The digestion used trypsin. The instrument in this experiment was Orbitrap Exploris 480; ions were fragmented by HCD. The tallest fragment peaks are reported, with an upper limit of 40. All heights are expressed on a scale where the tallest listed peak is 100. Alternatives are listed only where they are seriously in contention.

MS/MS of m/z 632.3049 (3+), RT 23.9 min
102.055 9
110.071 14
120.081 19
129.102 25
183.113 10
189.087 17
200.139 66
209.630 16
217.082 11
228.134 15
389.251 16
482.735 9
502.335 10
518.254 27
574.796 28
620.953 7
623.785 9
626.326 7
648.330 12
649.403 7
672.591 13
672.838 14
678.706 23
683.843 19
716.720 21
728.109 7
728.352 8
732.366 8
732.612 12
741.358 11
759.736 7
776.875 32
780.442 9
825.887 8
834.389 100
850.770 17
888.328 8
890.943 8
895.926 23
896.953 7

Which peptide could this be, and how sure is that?
NLDADDREADMFIGGKK (0.99)

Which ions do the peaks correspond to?
y4 389.251 | y5 +I 502.335 | y6 +F 649.403 | y7 +M 780.442 | y11(2+) 626.326 | y12(2+) +D 683.843 | y13(2+) +D 741.358 | y14(2+) +A 776.875 | y14(3+) 518.254 | y15(2+) +D 834.389 | b2 +NL 228.134 | y1-18 129.102 | a2 200.139 | immonium E 102.055 | immonium F 120.081